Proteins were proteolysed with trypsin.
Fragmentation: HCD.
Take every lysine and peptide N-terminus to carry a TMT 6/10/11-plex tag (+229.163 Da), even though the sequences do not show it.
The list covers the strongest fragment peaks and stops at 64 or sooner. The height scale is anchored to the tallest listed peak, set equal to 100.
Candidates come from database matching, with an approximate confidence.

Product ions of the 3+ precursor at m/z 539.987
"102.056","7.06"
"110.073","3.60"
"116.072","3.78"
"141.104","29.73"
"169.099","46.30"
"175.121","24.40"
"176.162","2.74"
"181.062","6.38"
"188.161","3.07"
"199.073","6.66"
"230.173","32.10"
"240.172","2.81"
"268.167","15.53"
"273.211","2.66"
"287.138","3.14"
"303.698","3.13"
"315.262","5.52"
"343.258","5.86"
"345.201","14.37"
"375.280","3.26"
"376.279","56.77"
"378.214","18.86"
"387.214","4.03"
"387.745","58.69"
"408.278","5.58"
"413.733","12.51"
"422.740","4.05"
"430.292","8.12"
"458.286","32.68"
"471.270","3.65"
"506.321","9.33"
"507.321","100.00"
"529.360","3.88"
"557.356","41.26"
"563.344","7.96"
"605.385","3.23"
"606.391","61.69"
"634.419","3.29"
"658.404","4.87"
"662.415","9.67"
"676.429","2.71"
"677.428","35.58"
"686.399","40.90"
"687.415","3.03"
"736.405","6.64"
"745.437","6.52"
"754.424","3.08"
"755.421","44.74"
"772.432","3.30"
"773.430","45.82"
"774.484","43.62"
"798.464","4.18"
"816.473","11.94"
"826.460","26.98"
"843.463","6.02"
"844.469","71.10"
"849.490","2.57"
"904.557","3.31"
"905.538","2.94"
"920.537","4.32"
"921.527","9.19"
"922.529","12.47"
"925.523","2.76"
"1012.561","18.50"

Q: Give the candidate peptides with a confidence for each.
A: DLVESAPAVMK, probability 0.99

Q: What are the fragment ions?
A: 376.279 [y1], 507.321 [y2], 606.391 [y3], 303.698 [y3^2+], 677.428 [y4], 774.484 [y5], 387.745 [y5^2+], 345.201 [b1], 458.286 [b2], 557.356 [b3], 686.399 [b4], 773.430 [b5], 844.469 [b6], 1012.561 [b8], 755.421 [b5-H2O], 826.460 [b6-H2O], 430.292 [a2], 529.360 [a3], 658.404 [a4], 745.437 [a5], 816.473 [a6], 141.104 [internal AP-CO], 169.099 [internal AP], 268.167 [internal PAV], 102.056 [E immonium], 230.173 [whole tag]

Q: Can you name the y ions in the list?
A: y1, y2, y3, y4 and y5.

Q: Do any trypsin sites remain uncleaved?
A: Missed cleavages: none.